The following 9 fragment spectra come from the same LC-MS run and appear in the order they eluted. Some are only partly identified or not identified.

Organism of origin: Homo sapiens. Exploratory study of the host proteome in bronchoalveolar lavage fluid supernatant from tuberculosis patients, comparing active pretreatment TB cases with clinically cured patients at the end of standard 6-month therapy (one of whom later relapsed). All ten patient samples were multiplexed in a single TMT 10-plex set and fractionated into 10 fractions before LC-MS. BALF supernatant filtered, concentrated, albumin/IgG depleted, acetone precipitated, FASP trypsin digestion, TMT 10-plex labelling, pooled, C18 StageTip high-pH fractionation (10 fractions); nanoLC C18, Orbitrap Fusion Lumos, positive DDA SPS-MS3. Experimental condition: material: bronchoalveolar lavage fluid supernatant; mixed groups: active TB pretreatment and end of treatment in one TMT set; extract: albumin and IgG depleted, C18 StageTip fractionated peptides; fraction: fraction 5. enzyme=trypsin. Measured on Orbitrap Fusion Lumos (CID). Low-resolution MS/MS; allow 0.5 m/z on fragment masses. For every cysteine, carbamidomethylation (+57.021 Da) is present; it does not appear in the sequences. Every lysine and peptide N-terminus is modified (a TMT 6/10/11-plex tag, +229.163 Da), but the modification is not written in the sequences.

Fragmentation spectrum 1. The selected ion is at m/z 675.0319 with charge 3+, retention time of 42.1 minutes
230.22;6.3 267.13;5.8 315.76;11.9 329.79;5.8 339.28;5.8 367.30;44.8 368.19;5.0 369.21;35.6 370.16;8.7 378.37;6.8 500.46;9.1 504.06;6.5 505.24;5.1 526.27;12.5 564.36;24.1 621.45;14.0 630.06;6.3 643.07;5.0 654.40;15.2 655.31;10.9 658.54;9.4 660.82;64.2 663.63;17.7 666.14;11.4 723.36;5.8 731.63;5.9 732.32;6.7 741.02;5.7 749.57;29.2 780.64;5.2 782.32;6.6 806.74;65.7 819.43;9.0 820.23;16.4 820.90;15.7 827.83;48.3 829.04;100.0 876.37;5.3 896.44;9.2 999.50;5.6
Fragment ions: 369.21 is y3+ +PPR, 526.27 is y4+ +R[Deamidated], 654.40 is y5+ +Q, 782.32 is y6+ +Q, 896.44 is y7+ +N, 780.64 is y13++, 829.04 is y14++ +P, 367.30 is b1+ +H, 329.79 is b4++ +PPP, 378.37 is b5++ +P, 999.50 is b7+ +PF, 500.46 is b7++, 564.36 is b8++ +Q, 621.45 is b9++ +N, 749.57 is b11++ +QQ, 827.83 is b12++ +R[Deamidated], 876.37 is b13++ +P, 339.28 is a1+, 819.43 is b12-NH3++ or b12-H2O++, 368.19 is b1+ M+1, 370.16 is y3+ M+1
Likeliest peptide: HPPPPPFQNQQR[Deamidated]PPR
Chance of being right: 0.85
Other possibilities: none in contention
Monoisotopic mass: 2022.0751 Da
Precursor error: -0.6 ppm
Bond coverage: 11 of 14
Taxon: Homo sapiens
Observed mass: 2022.074 Da

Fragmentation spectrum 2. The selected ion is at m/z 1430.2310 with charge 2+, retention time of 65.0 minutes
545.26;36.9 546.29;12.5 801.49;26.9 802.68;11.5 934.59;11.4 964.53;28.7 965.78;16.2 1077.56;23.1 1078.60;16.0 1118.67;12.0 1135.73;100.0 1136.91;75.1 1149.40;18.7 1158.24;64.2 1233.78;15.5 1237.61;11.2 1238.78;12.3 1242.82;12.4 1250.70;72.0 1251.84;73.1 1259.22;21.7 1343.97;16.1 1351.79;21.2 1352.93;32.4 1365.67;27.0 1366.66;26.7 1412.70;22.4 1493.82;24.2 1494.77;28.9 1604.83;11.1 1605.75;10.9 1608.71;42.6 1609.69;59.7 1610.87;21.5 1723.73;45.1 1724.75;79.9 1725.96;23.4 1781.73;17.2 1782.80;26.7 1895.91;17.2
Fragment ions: 934.59 is y4+, 1135.73 is y6+ +SN, 1250.70 is y7+ +D, 1365.67 is y8+ +D, 1493.82 is y10+ +AG, 1782.80 is y12+ +CQ[Deamidated], 1895.91 is y13+ +L, 1158.24 is y17++, 1259.22 is y19++ +SD, 545.26 is b3+ +LSD, 801.49 is b6+ +AGQ, 964.53 is b7+ +Y, 1077.56 is b8+ +L, 1237.61 is b9+ +C, 1366.66 is b10+ +Q[Deamidated], 1494.77 is b12+ +AG, 1609.69 is b13+ +D, 1724.75 is b14+ +D, 1242.82 is b19++, 1118.67 is y6-NH3+, 1604.83 is y11-H2O+, 546.29 is b3+ M+1, 802.68 is b6+ M+1, 1078.60 is b8+ M+1, 1136.91 is y6+ M+1, 1605.75 is y11-H2O+ M+1, 1610.87 is b13+ M+1
Likeliest peptide: LSDAGQYLCQ[Deamidated]AGDDSNSNKK
Chance of being right: 0.50
Other possibilities: LSDAGQYLCQAGDDSN[Deamidated]SNKK 0.20; LSDAGQYLCQAGDDSNSNKK picked at isotope +1 0.15
The extra dalton could be deamidation or an isotope peak.
Taxon: Homo sapiens
Observed mass: 2858.447 Da

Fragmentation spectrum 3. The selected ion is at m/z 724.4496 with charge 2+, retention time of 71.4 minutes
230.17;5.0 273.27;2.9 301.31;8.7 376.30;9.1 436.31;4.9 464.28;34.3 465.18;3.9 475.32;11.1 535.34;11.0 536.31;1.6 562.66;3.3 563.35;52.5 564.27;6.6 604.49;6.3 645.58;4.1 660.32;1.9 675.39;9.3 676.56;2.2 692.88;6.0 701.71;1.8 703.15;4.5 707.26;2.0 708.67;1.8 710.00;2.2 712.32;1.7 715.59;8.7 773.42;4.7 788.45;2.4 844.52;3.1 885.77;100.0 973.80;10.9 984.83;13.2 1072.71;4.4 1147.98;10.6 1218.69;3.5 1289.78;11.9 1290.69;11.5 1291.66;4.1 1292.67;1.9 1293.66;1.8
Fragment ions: 376.30 is y1+ +K, 475.32 is y2+ +V, 604.49 is y3+ +Q[Deamidated], 675.39 is y4+ +A, 788.45 is y5+ +I, 885.77 is y6+ +P, 984.83 is y7+ +V, 1147.98 is y8+ +Y, 301.31 is b1+ +A, 464.28 is b2+ +Y, 563.35 is b3+ +V, 773.42 is b5+ +PI, 844.52 is b6+ +A, 973.80 is b7+ +Q[Deamidated], 1072.71 is b8+ +V, 273.27 is a1+, 436.31 is a2+, 535.34 is a3+, 715.59 is parent-H2O++, 465.18 is b2+ M+1, 564.27 is b3+ M+1, 676.56 is y4+ M+1
Likeliest peptide: AYVPIAQ[Deamidated]VK
Chance of being right: 0.99
Other possibilities: none in contention
Monoisotopic mass: 1446.8852 Da
Precursor error: -0.4 ppm
Bond coverage: 8 of 8
Taxon: Homo sapiens
Observed mass: 1446.885 Da

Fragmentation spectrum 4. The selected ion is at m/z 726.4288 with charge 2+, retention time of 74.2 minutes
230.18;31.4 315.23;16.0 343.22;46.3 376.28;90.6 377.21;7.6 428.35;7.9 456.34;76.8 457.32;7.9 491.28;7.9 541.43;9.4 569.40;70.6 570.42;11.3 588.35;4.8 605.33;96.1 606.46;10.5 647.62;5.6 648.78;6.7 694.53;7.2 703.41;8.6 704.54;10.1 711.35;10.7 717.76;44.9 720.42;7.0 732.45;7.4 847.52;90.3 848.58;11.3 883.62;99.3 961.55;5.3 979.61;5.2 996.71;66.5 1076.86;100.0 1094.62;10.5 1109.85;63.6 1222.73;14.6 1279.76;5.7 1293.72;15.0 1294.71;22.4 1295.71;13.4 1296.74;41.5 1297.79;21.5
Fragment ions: 376.28 is y1+ +K, 491.28 is y2+ +N[Deamidated], 605.33 is y3+ +N, 720.42 is y4+ +D, 883.62 is y5+ +Y, 996.71 is y6+ +I, 1109.85 is y7+ +L, 343.22 is b1+ +L, 456.34 is b2+ +L, 569.40 is b3+ +I, 732.45 is b4+ +Y, 847.52 is b5+ +D, 961.55 is b6+ +N, 588.35 is y3-NH3+, 703.41 is y4-NH3+, 979.61 is y6-NH3+, 315.23 is a1+, 428.35 is a2+, 541.43 is a3+, 704.54 is a4+, 717.76 is parent-H2O++, 377.21 is y1+ M+1, 457.32 is b2+ M+1, 570.42 is b3+ M+1, 606.46 is y3+ M+1, 848.58 is b5+ M+1
Likeliest peptide: LLIYDNN[Deamidated]K
Chance of being right: 0.99
Other possibilities: none in contention
Monoisotopic mass: 1450.8437 Da
Precursor error: -0.5 ppm
Bond coverage: 7 of 7
Taxon: Homo sapiens
Observed mass: 1450.843 Da

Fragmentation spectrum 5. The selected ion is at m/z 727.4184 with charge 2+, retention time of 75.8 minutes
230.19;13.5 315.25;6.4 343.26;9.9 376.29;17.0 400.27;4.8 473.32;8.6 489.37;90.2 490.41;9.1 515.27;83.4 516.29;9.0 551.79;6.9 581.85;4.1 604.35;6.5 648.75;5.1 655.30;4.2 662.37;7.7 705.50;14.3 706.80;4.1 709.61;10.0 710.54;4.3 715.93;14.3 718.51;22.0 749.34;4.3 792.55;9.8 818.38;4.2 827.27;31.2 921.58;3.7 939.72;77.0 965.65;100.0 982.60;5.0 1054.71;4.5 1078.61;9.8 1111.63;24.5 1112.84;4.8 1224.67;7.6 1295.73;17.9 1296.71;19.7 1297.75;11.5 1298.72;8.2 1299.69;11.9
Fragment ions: 376.29 is y1+ +K, 489.37 is y2+ +I, 604.35 is y3+ +D, 705.50 is y4+ +T, 792.55 is y5+ +S, 939.72 is y6+ +F, 1054.71 is y7+ +N[Deamidated], 1111.63 is y8+ +G, 343.26 is b1+ +I, 400.27 is b2+ +G, 515.27 is b3+ +N[Deamidated], 662.37 is b4+ +F, 749.34 is b5+ +S, 965.65 is b7+ +TD, 1078.61 is b8+ +I, 921.58 is y6-H2O+, 315.25 is a1+, 718.51 is parent-H2O++, 490.41 is y2+ M+1, 516.29 is b3+ M+1
Likeliest peptide: IGN[Deamidated]FSTDIK
Chance of being right: 0.99
Other possibilities: none in contention
Monoisotopic mass: 1452.8230 Da
Precursor error: -0.5 ppm
Bond coverage: 8 of 8
Taxon: Homo sapiens
Observed mass: 1452.822 Da

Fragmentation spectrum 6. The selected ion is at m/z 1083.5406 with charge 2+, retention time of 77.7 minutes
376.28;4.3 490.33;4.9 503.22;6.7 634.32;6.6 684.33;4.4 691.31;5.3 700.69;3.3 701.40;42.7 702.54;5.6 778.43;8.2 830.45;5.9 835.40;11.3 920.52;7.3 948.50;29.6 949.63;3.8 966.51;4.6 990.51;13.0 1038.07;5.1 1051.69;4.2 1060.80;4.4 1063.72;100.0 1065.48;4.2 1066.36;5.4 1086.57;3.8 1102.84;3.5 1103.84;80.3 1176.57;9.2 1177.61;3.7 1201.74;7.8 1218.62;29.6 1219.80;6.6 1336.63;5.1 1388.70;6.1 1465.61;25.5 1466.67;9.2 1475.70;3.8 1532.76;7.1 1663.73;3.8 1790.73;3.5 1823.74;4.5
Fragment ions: 376.28 is y1+ +K, 490.33 is y2+ +N, 701.40 is y4+ +PN, 830.45 is y5+ +E, 990.51 is y6+ +C, 1218.62 is y8+ +N[Deamidated]L, 1388.70 is y10+ +GL, 1475.70 is y11+ +S, 1532.76 is y12+ +G, 1663.73 is y13+ +M, 1823.74 is y14+ +C, 503.22 is b2+ +LC, 634.32 is b3+ +M, 691.31 is b4+ +G, 778.43 is b5+ +S, 835.40 is b6+ +G, 948.50 is b7+ +L, 1063.72 is b8+ +N[Deamidated], 1176.57 is b9+ +L, 1336.63 is b10+ +C, 1465.61 is b11+ +E, 1790.73 is b14+ +PNN, 684.33 is y4-NH3+, 1086.57 is y7-NH3+, 920.52 is a7+, 702.54 is y4+ M+1, 949.63 is b7+ M+1, 1177.61 is b9+ M+1, 1219.80 is y8+ M+1, 1466.67 is b11+ M+1
Likeliest peptide: LCMGSGLN[Deamidated]LCEPNNK
Chance of being right: 0.99
Other possibilities: none in contention
Monoisotopic mass: 2165.0685 Da
Precursor error: -0.8 ppm
Bond coverage: 13 of 14
Taxon: Homo sapiens
Observed mass: 2165.067 Da

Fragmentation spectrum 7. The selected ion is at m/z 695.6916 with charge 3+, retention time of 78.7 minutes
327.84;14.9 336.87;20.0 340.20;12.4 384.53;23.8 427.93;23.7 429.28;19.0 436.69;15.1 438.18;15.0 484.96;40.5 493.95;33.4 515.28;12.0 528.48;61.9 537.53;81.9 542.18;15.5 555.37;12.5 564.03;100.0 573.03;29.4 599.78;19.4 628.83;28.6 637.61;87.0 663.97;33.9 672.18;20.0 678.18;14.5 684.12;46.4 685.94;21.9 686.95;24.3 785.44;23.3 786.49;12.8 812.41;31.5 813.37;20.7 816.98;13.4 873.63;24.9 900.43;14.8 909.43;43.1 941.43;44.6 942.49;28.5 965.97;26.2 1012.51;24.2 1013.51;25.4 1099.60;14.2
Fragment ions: 340.20 is y3+ +AIH, 812.41 is y7+, 941.43 is y8+ +E, 1012.51 is y9+ +A, 1099.60 is y10+ +S, 438.18 is b2+ +AH, 672.18 is b4+ +FS, 336.87 is b4++, 785.44 is b5+ +I, 436.69 is b6++ +S, 493.95 is b7++ +N, 537.53 is b8++ +S, 573.03 is b9++ +A, 637.61 is b10++ +E, 816.98 is b13++ +DPF, 873.63 is b14++ +I, 909.43 is b15++ +A, 965.97 is b16++ +I, 528.48 is b8-H2O++, 564.03 is b9-H2O++, 685.94 is b11-H2O++, 786.49 is b5+ M+1, 813.37 is y7+ M+1, 942.49 is y8+ M+1
Likeliest peptide: AHFSISNSAEDPFIAIH
Chance of being right: 0.99
Other possibilities: none in contention
Monoisotopic mass: 2084.0530 Da
Precursor error: -0.0 ppm
Bond coverage: 12 of 16
Observed mass: 2084.053 Da
Specificity: one end was not made by the enzyme

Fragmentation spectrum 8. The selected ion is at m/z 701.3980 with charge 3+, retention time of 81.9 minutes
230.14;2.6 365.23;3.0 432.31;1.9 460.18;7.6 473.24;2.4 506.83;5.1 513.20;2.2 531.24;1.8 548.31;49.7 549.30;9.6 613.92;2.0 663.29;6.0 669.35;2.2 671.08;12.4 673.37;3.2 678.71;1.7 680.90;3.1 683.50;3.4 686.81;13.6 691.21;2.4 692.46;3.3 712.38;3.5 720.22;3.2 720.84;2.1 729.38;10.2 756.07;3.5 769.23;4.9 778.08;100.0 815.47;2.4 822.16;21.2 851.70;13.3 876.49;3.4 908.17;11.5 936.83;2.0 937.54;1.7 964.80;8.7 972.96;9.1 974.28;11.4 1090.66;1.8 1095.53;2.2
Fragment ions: 548.31 is y4+, 663.29 is y5+ +N[Deamidated], 876.49 is y7+ +NV, 1090.66 is y9+ +TL, 822.16 is y14++, 460.18 is b2+ +TE, 729.38 is b4+ +LR, 365.23 is b4++, 506.83 is b7++ +PGE, 613.92 is b9++ +TL, 671.08 is b10++ +N, 720.84 is b11++ +V, 778.08 is b12++ +N[Deamidated], 851.70 is b13++ +F, 908.17 is b14++ +L, 964.80 is b15++ +L, 712.38 is b4-NH3+, 1095.53 is b8-H2O+, 432.31 is a2+, 549.30 is y4+ M+1
Likeliest peptide: TELRPGETLNVN[Deamidated]FLLR
Chance of being right: 0.99
Other possibilities: none in contention
Monoisotopic mass: 2101.1734 Da
Precursor error: -0.6 ppm
Bond coverage: 10 of 15
Taxon: Homo sapiens
Observed mass: 2101.172 Da

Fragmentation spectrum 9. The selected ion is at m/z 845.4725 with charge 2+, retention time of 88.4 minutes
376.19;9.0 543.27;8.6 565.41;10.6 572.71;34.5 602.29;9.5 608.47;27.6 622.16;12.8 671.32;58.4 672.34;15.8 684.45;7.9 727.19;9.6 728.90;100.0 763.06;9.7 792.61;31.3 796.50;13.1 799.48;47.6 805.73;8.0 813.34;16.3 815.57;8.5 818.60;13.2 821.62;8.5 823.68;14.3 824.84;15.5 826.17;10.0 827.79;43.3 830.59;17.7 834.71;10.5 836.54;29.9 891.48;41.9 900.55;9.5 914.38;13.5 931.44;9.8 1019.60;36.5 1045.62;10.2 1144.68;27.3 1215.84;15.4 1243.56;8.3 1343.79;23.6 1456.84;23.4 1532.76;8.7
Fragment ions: 1019.60 is y9+, 543.27 is b3+ +VTL, 671.32 is b4+ +Q, 931.44 is b6+ +PY, 1045.62 is b7+ +N, 1144.68 is b8+ +V, 1215.84 is b9+ +A, 1343.79 is b10+ +Q, 1456.84 is b11+ +L, 1243.56 is y11-NH3+, 836.54 is parent-H2O++, 672.34 is b4+ M+1
Likeliest peptide: VTLQPYNVAQLQS
Chance of being right: 0.99
Other possibilities: none in contention
Monoisotopic mass: 1688.9300 Da
Precursor error: +0.2 ppm
Bond coverage: 8 of 12
Taxon: Homo sapiens
Observed mass: 1688.930 Da
Specificity: one end was not made by the enzyme